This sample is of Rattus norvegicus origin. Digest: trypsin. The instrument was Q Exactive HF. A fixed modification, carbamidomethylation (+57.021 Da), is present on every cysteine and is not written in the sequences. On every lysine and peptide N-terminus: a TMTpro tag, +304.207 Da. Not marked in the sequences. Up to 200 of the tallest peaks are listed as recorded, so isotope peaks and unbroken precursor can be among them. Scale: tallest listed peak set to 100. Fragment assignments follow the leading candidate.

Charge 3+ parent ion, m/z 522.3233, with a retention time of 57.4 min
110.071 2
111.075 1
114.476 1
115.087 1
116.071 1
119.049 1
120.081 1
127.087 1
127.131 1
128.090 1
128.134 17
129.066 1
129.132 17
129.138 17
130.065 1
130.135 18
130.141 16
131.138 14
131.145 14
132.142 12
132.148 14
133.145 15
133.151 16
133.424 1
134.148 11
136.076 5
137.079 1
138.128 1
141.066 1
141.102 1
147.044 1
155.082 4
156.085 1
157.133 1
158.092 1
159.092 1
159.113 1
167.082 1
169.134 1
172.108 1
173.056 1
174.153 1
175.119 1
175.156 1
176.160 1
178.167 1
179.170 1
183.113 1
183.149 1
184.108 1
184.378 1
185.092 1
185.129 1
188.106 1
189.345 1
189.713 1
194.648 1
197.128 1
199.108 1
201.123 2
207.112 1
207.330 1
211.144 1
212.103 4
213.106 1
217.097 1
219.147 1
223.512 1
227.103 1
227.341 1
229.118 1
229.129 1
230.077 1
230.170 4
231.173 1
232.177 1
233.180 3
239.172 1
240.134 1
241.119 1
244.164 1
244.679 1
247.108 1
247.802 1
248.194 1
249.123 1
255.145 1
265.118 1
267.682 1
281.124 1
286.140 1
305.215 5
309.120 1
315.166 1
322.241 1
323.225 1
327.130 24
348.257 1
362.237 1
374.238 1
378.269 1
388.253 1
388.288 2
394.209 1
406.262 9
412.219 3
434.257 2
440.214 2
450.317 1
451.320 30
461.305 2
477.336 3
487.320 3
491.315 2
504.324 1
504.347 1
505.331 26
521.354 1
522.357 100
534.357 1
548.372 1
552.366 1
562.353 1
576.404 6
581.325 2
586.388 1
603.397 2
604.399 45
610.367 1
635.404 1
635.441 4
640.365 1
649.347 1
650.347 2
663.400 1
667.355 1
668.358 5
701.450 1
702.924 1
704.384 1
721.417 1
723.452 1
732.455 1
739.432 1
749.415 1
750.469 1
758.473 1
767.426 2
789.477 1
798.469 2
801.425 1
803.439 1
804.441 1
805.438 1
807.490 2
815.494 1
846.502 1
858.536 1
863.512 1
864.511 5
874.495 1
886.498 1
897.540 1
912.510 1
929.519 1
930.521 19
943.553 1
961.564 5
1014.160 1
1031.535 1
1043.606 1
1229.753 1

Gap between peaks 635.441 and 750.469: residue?
The difference is 115.028, which corresponds to aspartate (D), residue mass 115.027.

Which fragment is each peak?
451.320 -> y1; 635.441 -> y3; 750.469 -> y4; 807.490 -> y5; 864.511 -> y6; 961.564 -> y7; 406.262 -> b1; 505.331 -> b2; 604.399 -> b3; 701.450 -> b4; 758.473 -> b5; 815.494 -> b6; 930.521 -> b7; 1043.606 -> b8; 504.347 -> y2-H2O; 732.455 -> y4-H2O; 789.477 -> y5-H2O; 846.502 -> y6-H2O; 943.553 -> y7-H2O; 487.320 -> b2-H2O; 586.388 -> b3-H2O; 912.510 -> b7-H2O; 378.269 -> a1; 477.336 -> a2; 576.404 -> a3; 127.087 -> PG-CO internal; 155.082 -> PG internal; 157.133 -> LA-CO internal; 169.134 -> VP-CO internal; 173.056 -> GD internal; 185.129 -> LA internal; 197.128 -> VP internal; 201.123 -> DL-CO internal; 212.103 -> PGG internal; 229.118 -> DL internal; 230.077 -> GGD internal; 286.140 -> GDL internal; 327.130 -> PGGD internal; 440.214 -> PGGDL internal; 305.215 -> whole tag; 127.131 -> reporter; 128.134 -> reporter; 129.132 -> reporter; 129.138 -> reporter; 130.135 -> reporter; 130.141 -> reporter; 131.138 -> reporter; 131.145 -> reporter; 132.142 -> reporter; 132.148 -> reporter; 133.145 -> reporter; 133.151 -> reporter; 134.148 -> reporter; 128.090 -> PG-CO internal iso1; 156.085 -> PG internal iso1; 213.106 -> PGG internal iso1

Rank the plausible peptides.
{"TVVPGGDLAK": 0.99}

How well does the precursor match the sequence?
The mass error is 0.0 ppm, as the calculated m/z is 522.3233.

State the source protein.
Tubulin alpha-8 chain (Tuba8, Q6AY56), residues 361 to 370 (other genes whose proteins hold it: 7).